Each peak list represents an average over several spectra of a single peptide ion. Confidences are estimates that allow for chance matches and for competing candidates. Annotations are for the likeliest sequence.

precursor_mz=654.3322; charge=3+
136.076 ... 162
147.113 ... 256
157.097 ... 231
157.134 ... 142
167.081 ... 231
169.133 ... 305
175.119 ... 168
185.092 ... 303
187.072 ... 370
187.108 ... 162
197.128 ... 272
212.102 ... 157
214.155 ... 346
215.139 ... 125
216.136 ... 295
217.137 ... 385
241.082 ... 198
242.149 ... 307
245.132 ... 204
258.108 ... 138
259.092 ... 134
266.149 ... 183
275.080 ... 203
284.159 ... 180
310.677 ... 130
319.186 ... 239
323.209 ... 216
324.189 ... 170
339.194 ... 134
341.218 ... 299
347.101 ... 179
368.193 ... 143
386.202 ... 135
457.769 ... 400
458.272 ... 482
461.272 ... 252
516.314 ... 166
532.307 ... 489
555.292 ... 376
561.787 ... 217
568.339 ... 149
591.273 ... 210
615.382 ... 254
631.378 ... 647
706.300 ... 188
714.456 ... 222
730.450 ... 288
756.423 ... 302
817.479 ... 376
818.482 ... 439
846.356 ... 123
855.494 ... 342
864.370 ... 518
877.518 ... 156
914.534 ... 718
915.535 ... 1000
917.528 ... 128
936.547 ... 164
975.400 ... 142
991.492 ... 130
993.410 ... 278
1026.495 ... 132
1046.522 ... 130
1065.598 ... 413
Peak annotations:
175.119	y1 +R
591.273	y5
706.300	y6 +D
864.370	y8 +GT
993.410	y9 +E
756.423	b7
855.494	b8 +V
846.356	y8-H2O
975.400	y9-H2O
284.159	b5-NH3++
First choice: KNLLDTAVLEGTDEESAR
Est. probability: 0.90
Next best: none in contention
Intensity explained: 14%
Bonds covered: 7 of 17
Protein match: Magnesium-transporting ATPase, P-type 1 (mgtA, P0ABB8)
Protein positions: 414-431
Organism: Escherichia coli

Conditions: Origin (species): Escherichia coli. MS/MS fragmentation: HCD.